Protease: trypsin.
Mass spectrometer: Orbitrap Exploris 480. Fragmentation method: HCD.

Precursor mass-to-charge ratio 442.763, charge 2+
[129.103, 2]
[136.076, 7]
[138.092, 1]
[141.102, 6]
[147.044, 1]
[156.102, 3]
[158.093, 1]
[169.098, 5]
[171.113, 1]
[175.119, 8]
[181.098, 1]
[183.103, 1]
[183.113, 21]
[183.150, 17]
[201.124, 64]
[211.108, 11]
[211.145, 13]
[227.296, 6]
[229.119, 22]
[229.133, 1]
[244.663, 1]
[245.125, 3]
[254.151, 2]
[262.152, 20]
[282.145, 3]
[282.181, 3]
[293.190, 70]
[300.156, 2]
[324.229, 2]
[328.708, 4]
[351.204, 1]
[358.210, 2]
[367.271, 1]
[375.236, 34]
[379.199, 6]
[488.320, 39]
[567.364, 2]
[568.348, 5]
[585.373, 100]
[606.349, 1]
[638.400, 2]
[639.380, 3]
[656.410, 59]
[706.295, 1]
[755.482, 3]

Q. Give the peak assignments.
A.
mz,ion
141.10,int(AP-CO)
158.09,y1-NH3+
169.10,int(AP)
171.11,int(VA)
175.12,y1+
183.15,int(PL-CO)
201.12,a2+
211.11,b2-H2O+
211.15,int(PL)
229.12,b2+
244.66,y4++
245.13,y2-NH3+
262.15,y2+
282.15,b3-H2O+
282.18,int(APL)
293.19,y5++
300.16,b3+
324.23,int(PLI)
328.71,y6++
358.21,y3-NH3+
375.24,y3+
379.20,b4-H2O+
488.32,y4+
567.36,y5-H2O+
568.35,y5-NH3+
585.37,y5+
638.40,y6-H2O+
639.38,y6-NH3+
656.41,y6+
755.48,y7+

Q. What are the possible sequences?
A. EVAPLISR 0.98

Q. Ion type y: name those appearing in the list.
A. y1, y2, y3, y4, y5, y6 and y7.

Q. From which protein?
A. At5g13560 (At5g13560, Q8GY46), residues 475 to 482 (other genes whose proteins hold it: 6).

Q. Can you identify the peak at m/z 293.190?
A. Identity of m/z 293.190: y5++ - the last 5 residues (PLISR), charge 2+.